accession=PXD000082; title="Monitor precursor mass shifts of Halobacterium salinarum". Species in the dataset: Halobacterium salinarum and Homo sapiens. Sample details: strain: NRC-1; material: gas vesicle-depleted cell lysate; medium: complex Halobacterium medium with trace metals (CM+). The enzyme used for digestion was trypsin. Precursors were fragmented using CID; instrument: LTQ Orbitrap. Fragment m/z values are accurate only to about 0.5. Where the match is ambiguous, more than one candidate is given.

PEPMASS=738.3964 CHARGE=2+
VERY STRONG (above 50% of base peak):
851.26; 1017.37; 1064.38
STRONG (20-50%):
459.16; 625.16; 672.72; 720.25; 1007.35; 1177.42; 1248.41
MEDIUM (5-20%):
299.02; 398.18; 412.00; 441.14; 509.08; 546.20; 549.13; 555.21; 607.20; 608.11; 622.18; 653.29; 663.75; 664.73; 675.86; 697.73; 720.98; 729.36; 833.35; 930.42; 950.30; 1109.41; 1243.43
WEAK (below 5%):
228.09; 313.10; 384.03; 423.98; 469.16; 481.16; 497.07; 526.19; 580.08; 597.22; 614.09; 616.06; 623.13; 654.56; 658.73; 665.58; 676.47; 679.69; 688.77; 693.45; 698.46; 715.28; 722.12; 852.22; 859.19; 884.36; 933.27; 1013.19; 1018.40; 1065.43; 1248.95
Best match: VQALGGVPHASPETL
Conf.: high, 99%
Modified residues: none; Elemental formula: C65H106N18O21; Precursor mass error: +0.2 ppm; Cleavages seen: 12 of 14; Protein's organism: Halobacterium salinarum; Order not fixed by the main ion series: P8-H9, P12-E13
Interpreted peaks:
y4: 459.16
y5: 546.20
y8: 851.26
y9: 950.30
y10: 1007.35
y11: 1064.38
y12: 1177.42
y13: 1248.41
y14++: 688.77
b2: 228.09
b3: 299.02
b4: 412.00
b5: 469.16
b6: 526.19
b7: 625.16
b9: 859.19
b10: 930.42
b11: 1017.37
b13: 1243.43
b13++: 622.18
b14++: 672.72
y8-H2O: 833.35
b6-NH3: 509.08
b7-H2O: 607.20
b7-NH3: 608.11
a4: 384.03
a7: 597.22
precursor-H2O++: 729.36
y8 isotope: 852.22
b11 isotope: 1018.40
y11 isotope: 1065.43